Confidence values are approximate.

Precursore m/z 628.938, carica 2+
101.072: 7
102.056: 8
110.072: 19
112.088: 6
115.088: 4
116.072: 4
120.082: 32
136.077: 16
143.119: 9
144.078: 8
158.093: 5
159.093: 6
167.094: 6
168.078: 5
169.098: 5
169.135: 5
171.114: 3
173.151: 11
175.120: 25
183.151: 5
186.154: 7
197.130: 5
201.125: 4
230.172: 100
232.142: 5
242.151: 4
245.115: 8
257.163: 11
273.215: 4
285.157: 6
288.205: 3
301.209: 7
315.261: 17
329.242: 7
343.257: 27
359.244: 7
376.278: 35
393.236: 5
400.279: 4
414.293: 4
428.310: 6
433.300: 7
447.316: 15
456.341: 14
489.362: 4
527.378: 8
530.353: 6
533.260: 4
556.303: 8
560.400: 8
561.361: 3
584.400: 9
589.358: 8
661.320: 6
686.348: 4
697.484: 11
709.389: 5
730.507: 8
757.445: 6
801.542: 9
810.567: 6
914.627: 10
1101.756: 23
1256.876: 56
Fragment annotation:
| m/z | ion |
|---|---|
| 376.278 | y1 |
| 447.316 | y2 |
| 560.400 | y3 |
| 730.507 | y5 |
| 801.542 | y6 |
| 914.627 | y7 |
| 343.257 | b1 |
| 456.341 | b2 |
| 527.378 | b3 |
| 584.400 | b4 |
| 697.484 | b5 |
| 810.567 | b6 |
| 315.261 | a1 |
| 1256.876 | precursor |
| 242.151 | LAG internal |
| 230.172 | tag ion |
Possible sequences:
#1 [+229.1629]-ILAGLIAK[+229.1629] [very strong]
Monoisotopic mass: 1255.8633 Da | Intensity explained: 48% | Cleavages seen: 7 of 7 | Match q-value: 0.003 | Protein match: Probable extra-cytoplasmic solute receptor,putative component of transport system, tripartite tricarboxylate transport (TTT) family (H16_A3718, Q0K5E7) | Species: Cupriavidus necator | Observed mass: 1255.861 Da | Order not fixed by the main ion series: none

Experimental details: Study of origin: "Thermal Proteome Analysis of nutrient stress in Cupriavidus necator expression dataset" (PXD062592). This one is from Cupriavidus necator H16. Recorded for this sample: strain: H16; material: cells. Digested with trypsin. Mass spectrometer: Q Exactive. Fragments with a clear isotope pattern were recalculated as singly charged ions.